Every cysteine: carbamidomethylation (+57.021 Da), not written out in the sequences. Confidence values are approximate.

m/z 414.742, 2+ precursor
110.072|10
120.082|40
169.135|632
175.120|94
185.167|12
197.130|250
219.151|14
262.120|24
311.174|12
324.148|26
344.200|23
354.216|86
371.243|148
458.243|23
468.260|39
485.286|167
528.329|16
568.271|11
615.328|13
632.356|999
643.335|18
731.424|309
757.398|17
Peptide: PVFNPVR
Estimated probability: 99%
Backbone bonds with an ion: 5 of 6
From protein: PiggyBac transposable element-derived protein 1 (PGBD1, Q96JS3)
Residues: 206-212
Taxon: Homo sapiens
Order taken from the database: P5-V6
Fragment ions:
120.08	imm(F)
169.14	a2+
175.12	y1+
197.13	b2+
262.12	FN internal
311.17	NPV internal
344.20	b3+
354.22	y3-NH3+
371.24	y3+
458.24	b4+
468.26	y4-NH3+
485.29	y4+
615.33	y5-NH3+
632.36	y5+
731.42	y6+

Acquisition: Species of origin: Homo sapiens. Ions fragmented via HCD.